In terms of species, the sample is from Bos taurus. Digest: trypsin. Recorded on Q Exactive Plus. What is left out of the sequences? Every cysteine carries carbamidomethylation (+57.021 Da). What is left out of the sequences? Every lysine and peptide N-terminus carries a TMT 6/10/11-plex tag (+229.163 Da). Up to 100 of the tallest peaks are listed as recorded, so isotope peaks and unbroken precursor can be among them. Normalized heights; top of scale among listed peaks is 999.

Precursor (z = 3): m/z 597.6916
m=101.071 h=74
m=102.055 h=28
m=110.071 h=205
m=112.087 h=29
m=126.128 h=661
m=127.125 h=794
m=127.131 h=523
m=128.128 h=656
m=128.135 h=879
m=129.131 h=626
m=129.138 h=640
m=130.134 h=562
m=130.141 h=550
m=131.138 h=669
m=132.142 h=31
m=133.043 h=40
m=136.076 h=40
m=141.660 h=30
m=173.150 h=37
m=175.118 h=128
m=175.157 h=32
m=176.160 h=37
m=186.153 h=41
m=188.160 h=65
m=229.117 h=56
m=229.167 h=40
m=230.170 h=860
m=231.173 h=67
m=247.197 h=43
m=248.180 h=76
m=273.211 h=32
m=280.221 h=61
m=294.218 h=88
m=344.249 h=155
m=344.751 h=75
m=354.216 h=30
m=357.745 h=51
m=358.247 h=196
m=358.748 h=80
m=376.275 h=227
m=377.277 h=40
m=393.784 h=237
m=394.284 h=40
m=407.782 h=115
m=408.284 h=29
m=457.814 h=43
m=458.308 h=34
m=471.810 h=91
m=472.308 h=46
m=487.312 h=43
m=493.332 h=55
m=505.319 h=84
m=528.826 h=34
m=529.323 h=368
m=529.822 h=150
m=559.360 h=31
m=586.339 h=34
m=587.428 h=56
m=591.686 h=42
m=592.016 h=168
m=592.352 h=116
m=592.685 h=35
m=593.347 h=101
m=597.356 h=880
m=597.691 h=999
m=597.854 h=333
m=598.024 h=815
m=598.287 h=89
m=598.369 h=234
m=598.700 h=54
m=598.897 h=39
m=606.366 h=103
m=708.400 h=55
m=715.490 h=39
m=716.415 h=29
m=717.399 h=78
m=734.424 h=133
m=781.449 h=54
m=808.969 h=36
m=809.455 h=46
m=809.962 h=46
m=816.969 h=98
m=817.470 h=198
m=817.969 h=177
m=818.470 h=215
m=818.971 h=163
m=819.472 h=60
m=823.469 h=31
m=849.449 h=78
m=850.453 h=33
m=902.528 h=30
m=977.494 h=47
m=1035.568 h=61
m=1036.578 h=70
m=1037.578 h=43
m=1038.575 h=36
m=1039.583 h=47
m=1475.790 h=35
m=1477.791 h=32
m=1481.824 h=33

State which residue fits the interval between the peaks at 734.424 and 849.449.
The gap amounts to 115.025; the matching residue is aspartate (D) at residue mass 115.027.

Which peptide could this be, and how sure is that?
KQVQDQTEK, near certain

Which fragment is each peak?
[(101.071, "immonium Q"), (102.055, "immonium E"), (126.128, "reporter"), (127.125, "reporter"), (127.131, "reporter"), (128.128, "reporter"), (128.135, "reporter"), (129.131, "reporter"), (129.138, "reporter"), (130.134, "reporter"), (130.141, "reporter"), (131.138, "reporter"), (132.142, "reporter 13C"), (230.170, "intact tag"), (231.173, "intact tag 13C"), (294.218, "b1^2"), (358.247, "b2^2"), (358.748, "b2^2 13C"), (376.275, "y1"), (377.277, "y1 13C"), (407.782, "b3^2"), (408.284, "b3^2 13C"), (471.810, "b4^2"), (472.308, "b4^2 13C"), (487.312, "y2-H2O"), (505.319, "y2"), (529.323, "b5^2"), (529.822, "b5^2 13C"), (587.428, "b1"), (591.686, "prec-H2O^3"), (592.016, "prec-NH3^3"), (592.352, "prec-NH3^3 13C"), (592.685, "prec-NH3^3 13C2"), (593.347, "b6^2"), (597.691, "prec^3"), (598.024, "prec^3 13C"), (606.366, "y3"), (708.400, "b8^2"), (715.490, "b2"), (716.415, "y4-H2O"), (717.399, "y4-NH3"), (734.424, "y4"), (849.449, "y5"), (850.453, "y5 13C")]

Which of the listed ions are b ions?
b1, b2, b3, b4, b5, b6 and b8.

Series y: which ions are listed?
y1, y2, y3, y4 and y5.

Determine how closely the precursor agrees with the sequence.
The calculated m/z equals 597.6908; accordingly, the error equals +1.3 ppm.